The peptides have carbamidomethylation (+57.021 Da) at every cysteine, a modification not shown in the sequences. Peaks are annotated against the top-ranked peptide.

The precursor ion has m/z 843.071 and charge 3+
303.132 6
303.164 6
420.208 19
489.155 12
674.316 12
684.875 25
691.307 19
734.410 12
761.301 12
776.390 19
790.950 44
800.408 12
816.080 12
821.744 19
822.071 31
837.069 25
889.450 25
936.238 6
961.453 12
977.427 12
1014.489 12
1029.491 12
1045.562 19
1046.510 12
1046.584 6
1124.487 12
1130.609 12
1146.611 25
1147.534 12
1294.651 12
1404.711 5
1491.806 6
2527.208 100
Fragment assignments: y4+ 420.208 | y7+ +NLE 776.390 | y8+ +I 889.450 | y10+ +GV 1045.562 | y11+ +T 1146.611 | b8+ 977.427 | b9+ +M[Oxidation] 1124.487 | b11++ +KE 691.307 | b20++ 1147.534 | parent-CH4SO+++ 821.744 | parent-H2O+++ 837.069 | parent+ 2527.208
Sequence: EGNDLYREM[Oxidation]KETGVINLEGESK
Estimated confidence: probable
Modifications: oxidation on M9
Molecular formula: C105H171N29O41S
Monoisotopic mass: 2526.1908 Da
Bonds covered: 8 of 21
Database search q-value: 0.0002

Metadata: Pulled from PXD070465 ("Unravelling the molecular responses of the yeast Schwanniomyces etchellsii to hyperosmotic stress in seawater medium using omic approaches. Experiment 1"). Protease used: trypsin. MS/MS acquired on TripleTOF 6600+.